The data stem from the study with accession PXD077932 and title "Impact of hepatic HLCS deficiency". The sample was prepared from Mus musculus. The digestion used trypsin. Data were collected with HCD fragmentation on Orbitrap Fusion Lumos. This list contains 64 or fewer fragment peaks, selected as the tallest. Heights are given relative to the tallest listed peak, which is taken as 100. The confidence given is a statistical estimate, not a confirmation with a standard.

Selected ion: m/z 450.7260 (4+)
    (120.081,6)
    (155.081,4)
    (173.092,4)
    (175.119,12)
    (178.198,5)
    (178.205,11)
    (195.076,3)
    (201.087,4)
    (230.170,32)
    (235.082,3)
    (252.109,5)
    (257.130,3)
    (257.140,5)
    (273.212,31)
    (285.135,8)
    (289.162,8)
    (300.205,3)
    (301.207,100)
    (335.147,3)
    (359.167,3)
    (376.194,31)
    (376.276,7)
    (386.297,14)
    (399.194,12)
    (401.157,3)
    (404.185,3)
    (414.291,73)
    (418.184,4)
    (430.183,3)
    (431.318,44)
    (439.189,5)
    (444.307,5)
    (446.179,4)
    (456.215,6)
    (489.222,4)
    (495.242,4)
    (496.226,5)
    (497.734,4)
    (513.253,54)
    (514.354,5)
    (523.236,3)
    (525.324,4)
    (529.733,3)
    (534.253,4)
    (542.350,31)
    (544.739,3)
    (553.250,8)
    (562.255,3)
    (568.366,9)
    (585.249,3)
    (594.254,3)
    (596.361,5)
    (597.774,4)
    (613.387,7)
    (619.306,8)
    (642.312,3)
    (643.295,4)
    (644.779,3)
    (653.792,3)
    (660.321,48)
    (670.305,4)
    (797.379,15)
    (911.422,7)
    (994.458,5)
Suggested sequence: [+229.1629]-ALQAEM[+15.9949]NHFHSNR
Estimated confidence: 99%
Monoisotopic mass: 1798.8736 Da | Explained intensity: 78% | Bonds covered: 12 of 12 | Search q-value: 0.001 | Taxon: Mus musculus | Neutral mass: 1798.875 Da | Peptide ends: one end was not made by the enzyme
Marked peaks:
- 120.081: imm(F)
- 173.092: internal AE-CO
- 175.119: y1
- 201.087: internal AE
- 230.170: whole tag
- 252.109: internal NH
- 257.130: y4^2+
- 257.140: internal HF-CO
- 273.212: a1
- 285.135: internal HF
- 289.162: y2
- 301.207: b1
- 359.167: y3-NH3
- 376.194: y3
- 386.297: a2
- 399.194: y6^2+
- 414.291: b2
- 456.215: y7^2+
- 495.242: y4-H2O
- 496.226: y4-NH3
- 497.734: y8-CH4SO^2+
- 513.253: y4
- 514.354: a3
- 525.324: b3-NH3
- 529.733: y8^2+
- 542.350: b3
- 562.255: y9-CH4SO^2+
- 585.249: y9-H2O^2+
- 594.254: y9^2+
- 596.361: b4-NH3
- 613.387: b4
- 642.312: y5-H2O
- 643.295: y5-NH3
- 660.321: y5
- 797.379: y6
- 911.422: y7
- 994.458: y8-CH4SO